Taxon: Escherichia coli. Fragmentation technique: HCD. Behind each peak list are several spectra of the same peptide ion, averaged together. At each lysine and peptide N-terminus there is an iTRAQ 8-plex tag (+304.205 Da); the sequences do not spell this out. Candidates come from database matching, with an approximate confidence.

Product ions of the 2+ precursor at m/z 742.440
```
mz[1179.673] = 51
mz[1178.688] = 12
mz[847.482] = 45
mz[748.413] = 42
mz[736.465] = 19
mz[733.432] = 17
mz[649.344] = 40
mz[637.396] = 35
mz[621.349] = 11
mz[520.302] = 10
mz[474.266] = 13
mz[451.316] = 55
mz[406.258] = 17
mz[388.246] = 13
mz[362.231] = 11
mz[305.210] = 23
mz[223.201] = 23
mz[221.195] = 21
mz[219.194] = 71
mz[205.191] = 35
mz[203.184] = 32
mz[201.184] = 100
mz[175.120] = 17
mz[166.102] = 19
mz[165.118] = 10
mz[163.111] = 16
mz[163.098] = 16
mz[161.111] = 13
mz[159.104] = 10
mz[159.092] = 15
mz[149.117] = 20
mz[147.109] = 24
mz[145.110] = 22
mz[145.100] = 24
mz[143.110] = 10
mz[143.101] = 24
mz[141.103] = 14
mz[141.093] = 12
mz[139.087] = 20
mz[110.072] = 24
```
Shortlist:
  TNEVVWK (0.99)
Modifications: only the fixed ones; Intensity explained: 33%; Protein match: Quinoprotein glucose dehydrogenase (gcd, P15877); Stretches of unproven order: none
Peak identities:
451.32 → y(1)
847.48 → b(5)
748.41 → b(4)
649.34 → b(3)
637.40 → y(2)
305.21 → tag ion
736.47 → y(3)
733.43 → parent-H2O^2+
406.26 → b(1)
159.09 → immonium W
621.35 → a(3)
520.30 → b(2)